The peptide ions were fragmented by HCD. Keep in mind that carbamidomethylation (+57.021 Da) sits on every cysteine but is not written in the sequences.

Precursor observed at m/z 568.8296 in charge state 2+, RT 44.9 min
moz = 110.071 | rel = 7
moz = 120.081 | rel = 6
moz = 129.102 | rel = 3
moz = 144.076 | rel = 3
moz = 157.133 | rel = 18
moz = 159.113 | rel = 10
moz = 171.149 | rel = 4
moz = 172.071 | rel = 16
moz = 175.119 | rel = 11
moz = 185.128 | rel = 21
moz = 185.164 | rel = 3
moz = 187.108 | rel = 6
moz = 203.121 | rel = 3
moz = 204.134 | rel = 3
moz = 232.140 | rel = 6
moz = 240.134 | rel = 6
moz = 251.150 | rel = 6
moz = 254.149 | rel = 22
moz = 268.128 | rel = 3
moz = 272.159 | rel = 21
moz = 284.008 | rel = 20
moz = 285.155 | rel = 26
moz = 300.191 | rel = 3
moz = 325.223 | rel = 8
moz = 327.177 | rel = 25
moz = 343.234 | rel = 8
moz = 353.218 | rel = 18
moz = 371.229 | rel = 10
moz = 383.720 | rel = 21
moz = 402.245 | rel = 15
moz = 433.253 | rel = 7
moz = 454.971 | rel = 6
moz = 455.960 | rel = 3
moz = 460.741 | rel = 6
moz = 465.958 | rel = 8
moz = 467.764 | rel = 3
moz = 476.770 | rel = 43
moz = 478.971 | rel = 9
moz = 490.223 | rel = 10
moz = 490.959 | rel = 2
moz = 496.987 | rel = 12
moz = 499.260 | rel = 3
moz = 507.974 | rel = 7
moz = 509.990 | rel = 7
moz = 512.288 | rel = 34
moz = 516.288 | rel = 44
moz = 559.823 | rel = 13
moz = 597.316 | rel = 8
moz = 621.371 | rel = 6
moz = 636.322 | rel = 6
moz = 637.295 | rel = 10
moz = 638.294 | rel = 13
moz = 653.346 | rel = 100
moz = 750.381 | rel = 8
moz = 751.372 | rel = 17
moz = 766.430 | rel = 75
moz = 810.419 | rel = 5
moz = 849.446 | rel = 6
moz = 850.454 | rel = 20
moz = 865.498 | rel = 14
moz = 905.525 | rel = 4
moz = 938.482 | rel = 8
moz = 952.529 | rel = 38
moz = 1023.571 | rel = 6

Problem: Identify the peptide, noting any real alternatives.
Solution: LASVLHNGLGR
Posterior probability: 99%

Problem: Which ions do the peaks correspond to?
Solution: 110.07 H immonium; 144.08 int NG-28; 157.13 a2; 159.11 int SV-28; 172.07 int NG; 175.12 y1; 185.13 b2; 187.11 int SV; 232.14 y2; 251.15 int LH; 254.15 b3-18; 272.16 b3; 285.16 int NGL; 300.19 int SVL; 327.18 y6^2+; 343.23 a4; 353.22 b4-18; 371.23 b4; 383.72 y7^2+; 402.25 y4; 433.25 y8^2+; 467.76 y9-18^2+; 476.77 y9^2+; 499.26 y5-17; 512.29 y10^2+; 516.29 y5; 559.82 p-18^2+; 621.37 b6; 636.32 y6-17; 653.35 y6; 766.43 y7; 865.50 y8; 905.53 b9; 952.53 y9; 1023.57 y10

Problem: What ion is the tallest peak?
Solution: The peak at m/z 653.346 belongs to y6, i.e. the last 6 residues (HNGLGR), charge 1+.

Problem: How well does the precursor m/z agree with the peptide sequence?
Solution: Calculated m/z: 568.8304; error: -1.4 ppm.

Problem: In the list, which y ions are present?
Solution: y1, y2, y4, y5, y6, y7, y8, y9 and y10.

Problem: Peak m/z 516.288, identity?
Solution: At m/z 516.288 the ion is y5, which denotes the last 5 residues (NGLGR), charge 1+.